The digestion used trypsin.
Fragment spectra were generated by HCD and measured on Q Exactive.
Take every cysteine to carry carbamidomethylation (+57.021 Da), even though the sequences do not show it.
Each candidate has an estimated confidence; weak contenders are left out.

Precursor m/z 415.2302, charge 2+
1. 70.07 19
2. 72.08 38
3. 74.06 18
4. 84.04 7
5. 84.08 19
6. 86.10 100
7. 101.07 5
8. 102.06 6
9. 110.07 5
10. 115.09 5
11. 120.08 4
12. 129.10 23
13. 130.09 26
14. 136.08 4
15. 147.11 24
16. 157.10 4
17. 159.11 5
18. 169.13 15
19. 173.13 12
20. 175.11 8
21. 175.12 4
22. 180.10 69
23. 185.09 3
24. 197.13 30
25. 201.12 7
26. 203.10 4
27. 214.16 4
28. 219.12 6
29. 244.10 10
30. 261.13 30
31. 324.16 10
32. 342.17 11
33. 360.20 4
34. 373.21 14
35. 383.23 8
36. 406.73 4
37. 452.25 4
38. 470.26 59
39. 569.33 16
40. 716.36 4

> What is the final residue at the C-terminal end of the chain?
The residue is lysine (K).

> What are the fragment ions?
147.11: y1 +K | 373.21: y3 +PE | 470.26: y4 +P | 569.33: y5 +V | 716.36: y6 +M[+15.9949] | 261.13: b2 +LM[+15.9949] | 360.20: b3 +V | 129.10: y1-H2O | 130.09: y1-NH3 | 452.25: y4-H2O | 197.13: b2-CH4SO | 383.23: parent-CH4SO++ | 324.16: int(PPE) | 70.07: imm. P | 72.08: imm. V | 84.04: imm. E-H2O | 84.08: imm. K-NH3 | 86.10: imm. L/I | 102.06: imm. E

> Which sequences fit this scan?
LM[+15.9949]VPPEK
Estimated probability: 99%

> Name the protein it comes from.
Argininosuccinate synthase (argG, A3DBU1, Acetivibrio thermocellus), residues 207 to 213.

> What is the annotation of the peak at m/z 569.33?
m/z 569.33 represents y5, namely the last 5 residues (VPPEK), charge 1+.

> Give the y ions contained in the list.
y1, y3, y4, y5 and y6.

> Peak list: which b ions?
b2 and b3.